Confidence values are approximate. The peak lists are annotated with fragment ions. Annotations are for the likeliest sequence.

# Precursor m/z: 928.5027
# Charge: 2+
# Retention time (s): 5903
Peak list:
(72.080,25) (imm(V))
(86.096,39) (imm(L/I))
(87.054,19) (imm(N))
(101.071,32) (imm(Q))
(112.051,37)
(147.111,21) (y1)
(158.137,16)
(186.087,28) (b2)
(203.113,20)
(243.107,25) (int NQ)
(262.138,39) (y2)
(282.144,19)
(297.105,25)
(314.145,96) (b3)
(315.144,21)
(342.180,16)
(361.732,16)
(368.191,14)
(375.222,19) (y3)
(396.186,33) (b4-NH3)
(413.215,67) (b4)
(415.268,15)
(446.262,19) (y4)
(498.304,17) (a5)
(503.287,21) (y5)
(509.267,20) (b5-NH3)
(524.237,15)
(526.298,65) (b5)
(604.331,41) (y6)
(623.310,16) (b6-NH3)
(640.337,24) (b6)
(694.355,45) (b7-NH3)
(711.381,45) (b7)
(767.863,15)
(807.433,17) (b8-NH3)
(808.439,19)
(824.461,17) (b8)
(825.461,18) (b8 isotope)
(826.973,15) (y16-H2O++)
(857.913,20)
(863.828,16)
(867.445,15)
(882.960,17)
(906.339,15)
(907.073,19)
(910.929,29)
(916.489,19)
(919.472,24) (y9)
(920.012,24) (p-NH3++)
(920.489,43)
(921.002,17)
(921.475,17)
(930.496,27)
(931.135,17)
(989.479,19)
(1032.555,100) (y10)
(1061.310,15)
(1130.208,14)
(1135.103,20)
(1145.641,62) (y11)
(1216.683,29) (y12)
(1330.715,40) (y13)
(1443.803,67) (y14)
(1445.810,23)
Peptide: ANQVLNAILDSITGALDK
Chance of being right: 99%
Not ruled out: nothing close
Chemical formula: C80H138N22O28
Mass error: -7.7 ppm
Matched intensity: 66%
Cleavages seen: 14 of 17
Observed mass: 1854.991 Da

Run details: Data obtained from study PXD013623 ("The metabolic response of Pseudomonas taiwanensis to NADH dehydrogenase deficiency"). Taxon: Pseudomonas taiwanensis. Experimental condition: strain: VLB120; material: cells. Digestion of the proteins employed trypsin. The mass spectrometer used for acquisition was 6550 iFunnel Q-TOF LC/MS.